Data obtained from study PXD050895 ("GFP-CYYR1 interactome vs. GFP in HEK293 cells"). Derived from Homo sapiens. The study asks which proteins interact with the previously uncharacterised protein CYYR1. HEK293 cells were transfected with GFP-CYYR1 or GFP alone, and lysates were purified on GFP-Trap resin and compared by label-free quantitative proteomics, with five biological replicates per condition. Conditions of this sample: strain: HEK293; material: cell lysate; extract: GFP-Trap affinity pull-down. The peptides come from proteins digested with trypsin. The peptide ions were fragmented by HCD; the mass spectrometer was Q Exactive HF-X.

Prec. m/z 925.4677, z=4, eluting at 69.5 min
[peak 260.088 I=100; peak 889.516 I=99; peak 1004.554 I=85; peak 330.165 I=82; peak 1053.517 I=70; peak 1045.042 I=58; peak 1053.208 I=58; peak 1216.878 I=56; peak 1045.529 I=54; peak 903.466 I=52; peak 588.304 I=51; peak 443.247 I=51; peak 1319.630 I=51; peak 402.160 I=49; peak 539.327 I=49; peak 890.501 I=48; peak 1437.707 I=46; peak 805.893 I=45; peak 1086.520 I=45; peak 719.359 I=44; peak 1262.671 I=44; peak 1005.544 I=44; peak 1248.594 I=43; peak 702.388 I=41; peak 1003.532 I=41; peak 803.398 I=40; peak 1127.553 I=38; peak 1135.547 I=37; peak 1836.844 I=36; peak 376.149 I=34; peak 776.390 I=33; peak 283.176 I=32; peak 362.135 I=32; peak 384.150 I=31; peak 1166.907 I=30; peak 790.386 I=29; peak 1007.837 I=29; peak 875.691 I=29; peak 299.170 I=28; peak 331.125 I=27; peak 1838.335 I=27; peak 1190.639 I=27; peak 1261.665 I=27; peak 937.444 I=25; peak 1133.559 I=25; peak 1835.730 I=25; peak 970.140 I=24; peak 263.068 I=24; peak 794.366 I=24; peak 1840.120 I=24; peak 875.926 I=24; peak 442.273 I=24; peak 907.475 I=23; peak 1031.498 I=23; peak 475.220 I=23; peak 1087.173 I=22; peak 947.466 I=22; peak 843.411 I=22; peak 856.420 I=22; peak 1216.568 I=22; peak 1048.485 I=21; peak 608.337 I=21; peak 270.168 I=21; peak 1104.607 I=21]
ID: TVEIVHIDIADRSQVEPADYKADEDPALFQSVK
Conf.: 0.90
Formula: C163H256N42O56
Mass error: -1.6 ppm
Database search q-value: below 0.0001
Source protein: Phosphatidylinositol transfer protein beta isoform (PITPNB, P48739)
Location: 135-167
Organism: Homo sapiens
Measured neutral mass: 3697.842 Da
Peak labels:
* 330.165 = b3
* 443.247 = b4
* 608.337 = y5
* 805.893 = y14++
* 889.516 = y8
* 903.466 = b16++
* 907.475 = b8
* 937.444 = b25+++
* 947.466 = y17++
* 1004.554 = y9
* 1045.042 = b19++
* 1133.559 = y10
* 1166.907 = y31+++
* 1248.594 = y11
* 1319.630 = y12